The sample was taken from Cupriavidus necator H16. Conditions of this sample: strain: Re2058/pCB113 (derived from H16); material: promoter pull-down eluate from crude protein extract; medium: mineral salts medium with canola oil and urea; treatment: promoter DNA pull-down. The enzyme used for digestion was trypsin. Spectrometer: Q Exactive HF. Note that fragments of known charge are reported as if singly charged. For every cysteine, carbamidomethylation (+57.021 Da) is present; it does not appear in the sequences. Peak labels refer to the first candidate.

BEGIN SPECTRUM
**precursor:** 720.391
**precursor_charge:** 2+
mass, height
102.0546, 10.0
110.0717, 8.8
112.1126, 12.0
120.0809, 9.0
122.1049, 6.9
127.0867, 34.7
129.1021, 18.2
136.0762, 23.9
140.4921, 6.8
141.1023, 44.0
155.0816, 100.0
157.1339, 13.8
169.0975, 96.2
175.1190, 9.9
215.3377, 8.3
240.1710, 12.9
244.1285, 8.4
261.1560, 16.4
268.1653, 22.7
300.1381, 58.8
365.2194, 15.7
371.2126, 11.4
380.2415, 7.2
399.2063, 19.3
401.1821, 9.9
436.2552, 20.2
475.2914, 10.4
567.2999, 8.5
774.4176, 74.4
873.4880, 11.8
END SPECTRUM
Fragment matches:
127.09 a2
129.10 y1-H2O
141.10 internal PA-CO
155.08 b2
169.10 internal PA
240.17 a3
244.13 y2-NH3
261.16 y2
268.17 b3
300.14 internal PAM
365.22 b4
399.21 internal PAMV
436.26 b5
475.29 y4
567.30 b6
774.42 y7
873.49 y8
Top hit: (+26)-AGLPAMVPAMTINK 0.90
PTMs: an acetaldehyde adduct on the N-terminus
Calculated mass: 1438.7676 Da
Bond coverage: 8 of 13
Organism: Cupriavidus necator
Order taken from the database: A1-G2, P8-M10, T11-I12, N13-K14